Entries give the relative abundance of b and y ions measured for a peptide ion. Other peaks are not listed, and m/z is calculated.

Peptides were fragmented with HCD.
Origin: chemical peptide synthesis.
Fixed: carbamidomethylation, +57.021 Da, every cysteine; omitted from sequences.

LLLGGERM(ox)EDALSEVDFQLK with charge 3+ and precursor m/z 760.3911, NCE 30
147.113: 22.2 (y1)
227.175: 88.4 (b2)
260.197: 16.7 (y2)
340.259: 7.7 (b3)
388.255: 11.3 (y3)
483.251: 4.1 (y8^2)
535.324: 25.5 (y4)
565.779: 15.3 (b10^2)
601.298: 15.9 (b11^2)
650.351: 27.1 (y5)
701.356: 3.8 (b13^2)
749.419: 29.1 (y6)
878.462: 26.8 (y7)
941.946: 13.1 (y16^2)
965.494: 67.1 (y8)
970.457: 59.1 (y17^2)
1026.999: 100.0 (y18^2)
1078.578: 12.5 (y9)
1083.541: 15.5 (y19^2)
1130.551: 8.1 (b10)
1149.615: 8.2 (y10)
1201.588: 22.7 (b11)
1314.672: 5.5 (b12)

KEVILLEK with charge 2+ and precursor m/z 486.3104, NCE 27
147.113: 46.6 (y1)
258.145: 23.7 (b2)
276.155: 20.5 (y2)
348.736: 0.5 (b6^2)
357.213: 10.8 (b3)
389.239: 16.9 (y3)
470.297: 10.0 (b4)
502.324: 22.7 (y4)
583.381: 15.4 (b5)
615.408: 27.4 (y5)
696.465: 17.7 (b6)
714.476: 78.7 (y6)
825.508: 22.8 (b7)
843.519: 100.0 (y7)

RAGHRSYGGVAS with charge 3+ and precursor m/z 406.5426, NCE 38
106.050: 67.3 (y1)
177.087: 18.4 (y2)
285.167: 3.5 (b3)
289.667: 7.8 (b5^2)
333.183: 5.5 (b6^2)
414.715: 2.3 (b7^2)
422.226: 6.4 (b4)
443.226: 17.8 (b8^2)
471.736: 100.0 (b9^2)
521.271: 13.0 (b10^2)
556.789: 2.1 (b11^2)
942.465: 3.1 (b9)

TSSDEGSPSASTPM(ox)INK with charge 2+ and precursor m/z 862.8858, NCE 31
147.113: 11.3 (y1)
189.087: 13.2 (b2)
261.156: 24.6 (y2)
374.240: 6.8 (y3)
391.146: 15.0 (b4)
520.189: 7.0 (b5)
521.275: 3.5 (y4)
531.268: 16.4 (y10^2)
618.328: 70.9 (y5)
664.242: 14.7 (b7)
719.376: 13.7 (y6)
806.408: 16.8 (y7)
877.445: 14.9 (y8)
964.477: 12.1 (y9)
1061.530: 100.0 (y10)
1148.562: 18.2 (y11)
1205.583: 25.1 (y12)
1334.626: 4.1 (y13)

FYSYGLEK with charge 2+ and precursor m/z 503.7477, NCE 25
147.113: 2.8 (y1)
276.155: 5.0 (y2)
311.139: 22.6 (b2)
348.682: 0.3 (y6^2)
389.239: 1.4 (y3)
398.171: 4.5 (b3)
430.213: 1.8 (y7^2)
446.261: 9.0 (y4)
609.324: 9.8 (y5)
696.356: 100.0 (y6)
731.340: 0.3 (b6)
859.420: 18.7 (y7)

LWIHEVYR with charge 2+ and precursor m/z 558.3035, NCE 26
175.119: 5.9 (y1)
300.171: 89.4 (b2)
338.182: 3.8 (y2)
352.180: 38.0 (y5^2)
408.722: 67.8 (y6^2)
413.255: 7.2 (b3)
437.251: 9.9 (y3)
501.761: 50.5 (y7^2)
550.314: 8.5 (b4)
566.293: 39.5 (y4)
679.356: 5.1 (b5)
703.352: 100.0 (y5)
778.425: 3.0 (b6)
816.436: 96.1 (y6)
941.488: 1.3 (b7)
1002.516: 6.9 (y7)

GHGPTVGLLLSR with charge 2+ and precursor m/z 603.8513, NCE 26
175.119: 3.9 (y1)
195.088: 72.9 (b2)
252.109: 25.5 (b3)
262.151: 2.4 (y2)
375.235: 1.7 (y3)
478.300: 1.9 (y9^2)
488.319: 1.6 (y4)
506.811: 1.7 (y10^2)
549.278: 10.4 (b6)
575.341: 9.9 (y11^2)
658.425: 25.9 (y6)
719.383: 1.7 (b8)
757.493: 4.0 (y7)
945.552: 2.0 (b10)
955.594: 30.2 (y9)
1012.615: 100.0 (y10)

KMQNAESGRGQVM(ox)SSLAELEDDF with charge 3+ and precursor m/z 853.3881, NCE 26
166.086: 42.0 (y1)
281.113: 26.2 (y2)
396.140: 8.9 (y3)
502.244: 2.2 (b4)
525.183: 7.1 (y4)
594.283: 3.0 (b11^2)
638.267: 9.9 (y5)
643.817: 5.4 (b12^2)
702.324: 2.2 (b6)
717.335: 14.0 (b13^2)
760.851: 7.2 (b14^2)
767.309: 5.1 (y6)
804.367: 21.3 (b15^2)
846.377: 3.2 (b8)
860.909: 36.2 (b16^2)
896.427: 60.1 (b17^2)
960.949: 100.0 (b18^2)
1017.491: 32.4 (b19^2)
1082.012: 18.8 (b20^2)
1139.526: 16.8 (b21^2)
1197.039: 16.0 (b22^2)

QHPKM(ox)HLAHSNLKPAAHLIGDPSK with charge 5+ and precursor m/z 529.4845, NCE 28
147.113: 14.7 (y1)
234.145: 6.7 (y2)
266.125: 7.8 (b2)
331.198: 100.0 (y3)
365.211: 2.1 (y7^2)
369.205: 4.2 (y11^3)
433.212: 2.3 (b11^3)
503.246: 22.9 (y5)
504.777: 2.5 (y10^2)
553.304: 42.0 (y11^2)
562.309: 3.4 (y16^3)
585.988: 11.5 (y17^3)
616.330: 24.2 (y6)
623.683: 7.8 (y18^3)
639.000: 8.0 (b17^3)
649.315: 4.1 (b11^2)
669.369: 7.4 (y19^3)
705.857: 3.8 (b12^2)
718.381: 4.1 (y20^3)
729.414: 8.5 (y7)

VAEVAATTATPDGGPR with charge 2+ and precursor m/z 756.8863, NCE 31
171.113: 45.9 (b2)
175.119: 7.7 (y1)
272.172: 8.7 (y2)
300.155: 100.0 (b3)
386.215: 73.7 (y4)
399.224: 25.3 (b4)
470.261: 19.3 (b5)
501.242: 18.9 (y5)
541.298: 12.9 (b6)
598.294: 71.5 (y6)
642.346: 15.1 (b7)
699.342: 35.8 (y7)
770.379: 53.8 (y8)
871.427: 71.9 (y9)
972.474: 76.7 (y10)
1043.512: 78.7 (y11)
1114.549: 67.9 (y12)
1213.617: 15.4 (y13)